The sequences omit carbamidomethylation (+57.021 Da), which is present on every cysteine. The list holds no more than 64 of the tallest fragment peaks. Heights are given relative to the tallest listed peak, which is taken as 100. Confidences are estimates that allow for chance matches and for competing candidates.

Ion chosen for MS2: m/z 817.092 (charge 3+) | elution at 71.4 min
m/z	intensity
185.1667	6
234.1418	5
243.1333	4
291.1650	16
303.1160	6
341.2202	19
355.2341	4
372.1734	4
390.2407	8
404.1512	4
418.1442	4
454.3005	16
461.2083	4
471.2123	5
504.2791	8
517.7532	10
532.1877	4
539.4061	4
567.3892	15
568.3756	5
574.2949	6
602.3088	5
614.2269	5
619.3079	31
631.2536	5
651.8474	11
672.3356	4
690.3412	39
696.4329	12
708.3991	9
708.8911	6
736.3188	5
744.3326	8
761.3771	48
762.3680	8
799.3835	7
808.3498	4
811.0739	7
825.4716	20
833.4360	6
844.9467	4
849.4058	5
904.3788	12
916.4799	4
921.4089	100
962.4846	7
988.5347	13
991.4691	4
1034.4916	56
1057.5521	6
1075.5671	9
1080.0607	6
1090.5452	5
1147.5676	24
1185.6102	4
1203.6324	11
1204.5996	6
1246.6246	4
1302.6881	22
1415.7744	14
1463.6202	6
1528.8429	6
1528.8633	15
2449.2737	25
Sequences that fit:
* LVQLLEEYSQVLICAADNVGSK | 0.99
Modified residues: only the fixed ones | Formula: C107H177N27O36S | Theoretical neutral mass: 2448.2570 Da | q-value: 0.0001 | Neutral mass: 2448.254 Da | Order not shown by the fragments: L1-Q3, S21-K22
Ion assignments: 185.17 is a2, 234.14 is y2, 243.13 is int(LE), 291.17 is y3, 341.22 is b3, 355.23 is int(QLL), 372.17 is int(LEE), 390.24 is y4, 454.30 is b4, 461.21 is y9++, 504.28 is y5, 517.75 is y10++, 567.39 is b5, 574.29 is y11++, 619.31 is y6, 672.34 is y7-H2O, 690.34 is y7, 696.43 is b6, 761.38 is y8, 811.07 is precursor-H2O+++, 825.47 is b7, 904.38 is y9-NH3, 921.41 is y9, 988.53 is b8, 1034.49 is y10, 1057.55 is b9-H2O, 1075.57 is b9, 1147.57 is y11, 1185.61 is b10-H2O, 1203.63 is b10, 1246.62 is y12, 1302.69 is b11, 1415.77 is b12, 1528.86 is b13, 2449.27 is precursor

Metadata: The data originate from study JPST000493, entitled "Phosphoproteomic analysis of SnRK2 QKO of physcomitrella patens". Experimental condition: organism: Physcomitrella patens. The digest was prepared with trypsin. Instrument of acquisition: TripleTOF 5600.